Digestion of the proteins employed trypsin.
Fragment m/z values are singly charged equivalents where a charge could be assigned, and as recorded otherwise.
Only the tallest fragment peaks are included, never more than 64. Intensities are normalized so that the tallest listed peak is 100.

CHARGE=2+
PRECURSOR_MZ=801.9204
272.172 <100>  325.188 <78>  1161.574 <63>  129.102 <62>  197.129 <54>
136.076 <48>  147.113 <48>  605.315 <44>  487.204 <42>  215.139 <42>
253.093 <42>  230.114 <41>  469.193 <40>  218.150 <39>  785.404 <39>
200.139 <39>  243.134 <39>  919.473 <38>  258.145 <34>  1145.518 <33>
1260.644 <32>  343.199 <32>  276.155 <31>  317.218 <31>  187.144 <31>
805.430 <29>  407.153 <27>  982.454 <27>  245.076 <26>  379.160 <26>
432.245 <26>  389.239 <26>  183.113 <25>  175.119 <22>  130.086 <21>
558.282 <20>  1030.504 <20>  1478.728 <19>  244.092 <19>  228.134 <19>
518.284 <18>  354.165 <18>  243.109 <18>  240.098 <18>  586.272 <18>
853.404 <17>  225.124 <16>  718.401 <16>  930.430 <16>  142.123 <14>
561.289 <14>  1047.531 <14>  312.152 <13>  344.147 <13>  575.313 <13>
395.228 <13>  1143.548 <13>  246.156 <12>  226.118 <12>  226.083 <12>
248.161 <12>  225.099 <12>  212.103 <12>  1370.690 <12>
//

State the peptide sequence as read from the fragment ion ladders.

Precursor neutral mass is 1601.826 Da (m/z 801.9204, charge state 2+).

y ladder, starting at 19.018 for water plus a proton, read from the C-terminus:
y1 147.113: +128.095 = K
y2 276.155: +129.042 = E
y3 389.239: +113.084 = L/I
y4 518.284: +129.045 = E
y5 605.315: +87.031 = S
y6 718.401: +113.086 = L/I
y7 805.430: +87.029 = S
y8 919.473: +114.043 = N
y9 1047.531: +128.058 = Q
y10 1161.574: +114.043 = N
y11 1260.644: +99.070 = V
Final y -> MH+: 342.19 = a gap that fits R + W (order open)

With a proton (1.007) as the starting point, the b ladder from the N-terminus reads:
b2 215.139: +214.132 = a gap that fits L/I + T (order open)
b3 343.199: +128.060 = Q

Partial sequence: <214.132>QVNQNSLSELEK. Leu and Ile weigh the same, so both are written L.

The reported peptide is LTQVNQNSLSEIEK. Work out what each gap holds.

- LT: calculated 214.132, observed 214.132
Whole peptide: calculated 1601.826 Da, measured 1601.826.

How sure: very high
Ions assigned: y1 (147.113); y2 (276.155); y3 (389.239); y4 (518.284); y5 (605.315); y6 (718.401); y7 (805.430); y8 (919.473); y9 (1047.531); y10 (1161.574); y11 (1260.644); b2 (215.139); b3 (343.199); y1-H2O (129.102); y1-NH3 (130.086); y2-H2O (258.145); y9-NH3 (1030.504); y12-H2O (1370.690); b2-H2O (197.129); b3-H2O (325.188); a2 (187.144)